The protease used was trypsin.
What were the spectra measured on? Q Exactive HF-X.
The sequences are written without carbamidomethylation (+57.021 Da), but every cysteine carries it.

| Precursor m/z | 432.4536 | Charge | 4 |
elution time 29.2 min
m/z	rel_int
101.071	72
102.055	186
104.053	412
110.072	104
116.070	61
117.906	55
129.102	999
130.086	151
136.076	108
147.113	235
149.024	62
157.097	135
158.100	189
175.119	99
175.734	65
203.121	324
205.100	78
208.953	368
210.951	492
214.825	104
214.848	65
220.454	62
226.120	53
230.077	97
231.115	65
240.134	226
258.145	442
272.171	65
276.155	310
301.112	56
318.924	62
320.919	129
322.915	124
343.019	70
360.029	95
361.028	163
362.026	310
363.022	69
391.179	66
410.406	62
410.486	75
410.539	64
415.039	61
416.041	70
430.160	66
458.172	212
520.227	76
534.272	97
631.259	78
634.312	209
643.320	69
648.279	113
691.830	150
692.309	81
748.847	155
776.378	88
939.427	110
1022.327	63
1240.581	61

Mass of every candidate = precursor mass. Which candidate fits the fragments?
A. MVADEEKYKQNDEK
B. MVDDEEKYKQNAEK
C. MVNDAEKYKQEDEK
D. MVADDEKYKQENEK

The answer is C. How many b and y ions match? 5 for A, 4 for B, 11 for C and 4 for D.

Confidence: high, 99%
Fragment ions:
- 101.071: imm(Q)
- 102.055: imm(E)
- 104.053: imm(M)
- 129.102: y1-H2O
- 130.086: y1-NH3
- 136.076: imm(Y)
- 147.113: y1
- 203.121: a2
- 231.115: b2
- 258.145: y2-H2O
- 276.155: y2
- 301.112: int NDA
- 391.179: y3
- 430.160: int NDAE
- 520.227: y4
- 534.272: y8^2
- 631.259: y5-NH3
- 634.312: y10^2
- 648.279: y5
- 691.830: y11^2
- 748.847: y12^2
- 776.378: y6